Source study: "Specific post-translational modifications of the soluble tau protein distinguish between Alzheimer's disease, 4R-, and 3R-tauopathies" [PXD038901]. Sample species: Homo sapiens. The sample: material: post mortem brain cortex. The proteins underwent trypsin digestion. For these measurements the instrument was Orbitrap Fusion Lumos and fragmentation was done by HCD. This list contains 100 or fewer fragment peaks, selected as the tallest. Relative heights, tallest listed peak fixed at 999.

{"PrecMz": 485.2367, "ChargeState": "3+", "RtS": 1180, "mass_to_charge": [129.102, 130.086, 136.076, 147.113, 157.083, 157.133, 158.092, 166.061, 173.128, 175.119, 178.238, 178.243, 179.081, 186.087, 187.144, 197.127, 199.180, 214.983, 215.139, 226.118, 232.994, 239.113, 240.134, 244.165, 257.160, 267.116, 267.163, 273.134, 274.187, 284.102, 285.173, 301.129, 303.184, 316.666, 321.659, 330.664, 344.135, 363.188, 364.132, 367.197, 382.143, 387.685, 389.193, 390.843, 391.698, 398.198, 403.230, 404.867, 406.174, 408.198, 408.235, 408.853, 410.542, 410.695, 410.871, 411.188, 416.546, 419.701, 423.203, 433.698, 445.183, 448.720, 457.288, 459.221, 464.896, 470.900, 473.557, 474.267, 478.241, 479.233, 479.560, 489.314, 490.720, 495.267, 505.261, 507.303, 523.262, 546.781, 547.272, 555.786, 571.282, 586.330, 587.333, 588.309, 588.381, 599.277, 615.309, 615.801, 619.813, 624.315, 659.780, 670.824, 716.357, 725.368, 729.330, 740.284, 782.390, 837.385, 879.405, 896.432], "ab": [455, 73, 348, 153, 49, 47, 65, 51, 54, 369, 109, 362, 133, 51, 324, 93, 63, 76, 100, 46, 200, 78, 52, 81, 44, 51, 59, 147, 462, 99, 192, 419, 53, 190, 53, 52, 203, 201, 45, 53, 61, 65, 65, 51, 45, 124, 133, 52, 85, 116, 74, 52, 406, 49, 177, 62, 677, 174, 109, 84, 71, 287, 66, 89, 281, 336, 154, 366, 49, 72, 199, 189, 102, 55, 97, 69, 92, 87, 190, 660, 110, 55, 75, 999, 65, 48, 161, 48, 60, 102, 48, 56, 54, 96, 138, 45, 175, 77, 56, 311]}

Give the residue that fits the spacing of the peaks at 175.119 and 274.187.
A gap of 99.068 fits valine (V), residue mass 99.068.

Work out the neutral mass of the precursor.
1452.688 Da [(m/z − 1.00728) × 3].

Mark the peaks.
- y5, 588.309
- y11^3, 416.546
- y10^2, 555.786
- y2, 274.187
- y1, 175.119
- y4, 474.267
- immonium Y, 136.076
- TI-28 internal, 187.144
- y8, 896.432
- y8^2, 448.720
- b2, 344.135
- y6^2, 363.188
- parent-17^3, 479.560
- y10-17^2, 547.272
- y7, 782.390
- y11-18^2, 615.309
- b6, 729.330
- a1, 179.081
- y3, 403.230
- y5-17, 571.282
- y11^2, 624.315
- b8^2, 490.720
- TI internal, 215.139
- y9^2, 505.261
- y6, 725.368
- TI-18 internal, 197.127
- y10-18^2, 546.781
- b7^2, 433.698
- HT internal, 239.113
- parent-18^3, 479.233
- b3, 445.183
- y1-17, 158.092
- y8-17, 879.405
- NA internal, 186.087
- y11-17^2, 615.801
- y7^2, 391.698
- y2-17, 257.160

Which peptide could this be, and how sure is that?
{"(carb)-YHTINGHNAEVR": 0.85, "another sequence or form": 0.15}